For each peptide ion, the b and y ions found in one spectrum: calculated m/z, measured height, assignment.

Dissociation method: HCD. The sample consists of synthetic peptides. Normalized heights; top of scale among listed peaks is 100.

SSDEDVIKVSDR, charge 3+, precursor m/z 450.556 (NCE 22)
175.071 15 b2
175.119 2 y1
238.627 1 y4²⁺
290.098 1 b3
290.146 1 y2
302.674 2 y5²⁺
359.216 1 y6²⁺
377.178 3 y3
408.751 3 y7²⁺
419.141 1 b4
466.264 5 y8²⁺
476.246 4 y4
530.785 12 y9²⁺
534.168 1 b5
588.299 100 y10²⁺
604.341 4 y5
631.815 42 y11²⁺
633.236 1 b6
717.425 2 y6
746.320 1 b7
816.494 1 y7
931.521 1 y8

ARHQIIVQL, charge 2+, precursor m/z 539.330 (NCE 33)
132.102 13 y1
247.135 25 b4²⁺
260.160 24 y2
303.677 81 b5²⁺
359.229 8 y3
360.219 74 b6²⁺
365.204 6 b3
409.753 29 b7²⁺
473.783 11 b8²⁺
493.263 29 b4
606.347 83 b5
719.431 100 b6
818.500 99 b7
946.558 10 b8

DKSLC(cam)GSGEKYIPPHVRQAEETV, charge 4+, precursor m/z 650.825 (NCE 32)
110.071 24 H immonium
118.086 76 y1
219.134 100 y2
244.129 50 b2
331.161 21 b3
444.245 17 b4
534.775 4 y9²⁺
583.302 8 y10²⁺
590.294 4 b16³⁺
604.276 21 b5
613.280 36 b11²⁺
618.323 7 y16³⁺
631.828 40 y11²⁺
642.328 25 b17³⁺
669.822 31 b12²⁺
688.370 6 y12²⁺
718.348 9 b13²⁺
719.685 7 y19³⁺
751.708 21 b20³⁺
757.379 6 y20³⁺
766.874 6 b14²⁺
786.390 16 y21³⁺
794.722 26 b21³⁺
828.404 14 b22³⁺
829.088 12 y22³⁺
832.416 13 y7
931.484 13 y8
934.393 8 b9
970.497 9 y17²⁺
999.008 5 y18²⁺
1062.536 7 b19²⁺
1068.543 10 y9
1165.596 7 y10
1262.649 4 y11
1338.636 7 b12

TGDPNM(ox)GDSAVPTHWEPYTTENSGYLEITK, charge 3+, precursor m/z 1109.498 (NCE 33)
147.113 28 y1
159.076 20 b2
248.160 66 y2
274.103 38 b3
361.245 37 y3
485.199 13 b5
490.287 51 y4
603.371 33 y5
632.234 24 b6
689.256 17 b7
766.435 16 y6
808.396 25 y14²⁺
823.456 24 y7
910.488 24 y8
1024.531 47 y9
1034.487 18 y17²⁺
1061.420 26 b11
1133.537 31 y19²⁺
1254.621 39 y11
1319.619 14 y23²⁺
1348.130 15 y24²⁺
1355.669 45 y12
1615.785 100 y14

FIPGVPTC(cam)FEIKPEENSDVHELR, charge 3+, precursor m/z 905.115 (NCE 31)
175.119 12 y1
261.160 22 b2
288.203 21 y2
417.246 4 y3
514.302 6 b5
549.762 4 y9²⁺
554.305 10 y4
653.373 28 y5
662.810 37 y11²⁺
726.857 11 y12²⁺
768.400 7 y6
783.400 9 y13²⁺
847.921 6 y14²⁺
855.432 8 y7
921.455 11 y15²⁺
969.475 12 y8
973.472 4 b17²⁺
1001.470 21 y16²⁺
1051.994 8 y17²⁺
1098.517 6 y9
1100.521 100 y18²⁺
1178.566 7 y20²⁺
1227.092 27 y21²⁺
1324.613 90 y11
1452.708 18 y12
1565.792 8 y13

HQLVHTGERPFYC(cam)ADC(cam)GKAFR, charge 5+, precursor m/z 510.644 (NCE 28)
175.119 8 y1
261.163 4 y4²⁺
266.125 18 b2
289.674 9 y5²⁺
308.172 47 b5²⁺
322.187 11 y2
353.521 3 b9³⁺
358.696 15 b6²⁺
369.689 100 y6²⁺
379.209 19 b3
393.224 44 y3
427.203 4 y7²⁺
451.728 2 b8²⁺
462.721 5 y8²⁺
478.277 52 b4
489.249 20 b12³⁺
497.888 4 y12³⁺
521.319 8 y4
542.593 12 b13³⁺
542.737 9 y9²⁺
549.922 2 y13³⁺
566.272 6 b14³⁺
578.341 17 y5
592.936 5 y14³⁺
604.614 36 b15³⁺
611.943 45 y15³⁺
615.336 5 b5
624.268 6 y10²⁺
645.626 88 y16³⁺
651.839 2 b11²⁺
691.312 11 y17³⁺
716.384 2 b6
724.335 2 y18³⁺
733.370 5 b12²⁺
738.372 5 y6
746.329 3 y12²⁺
813.386 3 b13²⁺
853.398 4 y7
906.418 4 b15²⁺
917.412 2 y15²⁺
924.436 3 y8
967.935 2 y16²⁺

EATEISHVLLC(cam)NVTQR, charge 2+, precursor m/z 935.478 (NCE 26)
175.119 13 y1
302.135 5 b3
303.178 3 y2
404.225 18 y3
431.177 22 b4
503.294 4 y4
544.261 12 b5
617.337 9 y5
620.335 11 y10²⁺
631.293 7 b6
663.851 29 y11²⁺
720.393 15 y12²⁺
768.352 23 b7
777.367 41 y6
784.914 9 y13²⁺
835.438 30 y14²⁺
867.421 61 b8
870.957 11 y15²⁺
890.451 48 y7
980.505 33 b9
1003.535 100 y8
1093.589 18 b10
1102.604 49 y9
1239.663 38 y10
1253.620 6 b11
1326.695 54 y11
1367.662 4 b12
1439.779 9 y12
1466.731 12 b13
1695.837 7 b15